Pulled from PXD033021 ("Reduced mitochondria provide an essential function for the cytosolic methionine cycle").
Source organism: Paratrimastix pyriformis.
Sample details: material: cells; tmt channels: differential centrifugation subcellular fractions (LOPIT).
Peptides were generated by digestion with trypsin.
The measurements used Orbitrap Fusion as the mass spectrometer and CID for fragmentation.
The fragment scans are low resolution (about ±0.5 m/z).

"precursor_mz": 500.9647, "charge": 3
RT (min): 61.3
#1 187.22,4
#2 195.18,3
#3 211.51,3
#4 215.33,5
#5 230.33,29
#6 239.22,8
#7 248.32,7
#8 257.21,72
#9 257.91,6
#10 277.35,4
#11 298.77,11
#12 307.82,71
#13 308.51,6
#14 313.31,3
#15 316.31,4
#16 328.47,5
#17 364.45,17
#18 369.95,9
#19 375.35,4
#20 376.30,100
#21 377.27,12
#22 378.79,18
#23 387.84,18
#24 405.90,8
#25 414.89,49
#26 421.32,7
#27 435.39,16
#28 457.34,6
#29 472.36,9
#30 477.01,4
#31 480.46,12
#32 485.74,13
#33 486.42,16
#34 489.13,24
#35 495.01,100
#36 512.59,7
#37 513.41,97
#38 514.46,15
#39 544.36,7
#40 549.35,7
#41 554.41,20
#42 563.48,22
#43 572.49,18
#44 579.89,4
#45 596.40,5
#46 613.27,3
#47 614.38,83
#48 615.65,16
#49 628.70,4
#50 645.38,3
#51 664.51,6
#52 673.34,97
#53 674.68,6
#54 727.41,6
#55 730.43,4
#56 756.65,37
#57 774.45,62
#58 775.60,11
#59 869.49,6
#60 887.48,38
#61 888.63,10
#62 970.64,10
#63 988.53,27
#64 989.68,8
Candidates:
- [TMT6plex]-LNSETITHK[TMT6plex] | 99%
Chemical formula: C60[13C]8H115N15[15N]2O20 | Monoisotopic mass: 1499.8713 Da | Intensity explained: 69% | Cleavages seen: 8 of 8 | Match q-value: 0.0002 | Neutral mass: 1499.872 Da | Residues the ladder does not order: none
Assignments: 257.21 (y2^2+), 307.82 (y3^2+), 364.45 (y4^2+), 376.30 (y1), 377.27 (y1 isotope), 378.79 (b5-H2O^2+), 387.84 (b5^2+), 414.89 (y5^2+), 435.39 (b6-H2O^2+), 457.34 (b2), 485.74 (b7-H2O^2+), 513.41 (y2), 514.46 (y2 isotope), 544.36 (b3), 554.41 (b8-H2O^2+), 563.48 (b8^2+), 579.89 (y8^2+), 596.40 (y3-H2O), 614.38 (y3), 673.34 (b4), 727.41 (y4), 774.45 (b5), 775.60 (b5 isotope), 869.49 (b6-H2O), 887.48 (b6), 888.63 (b6 isotope), 988.53 (b7), 989.68 (b7 isotope)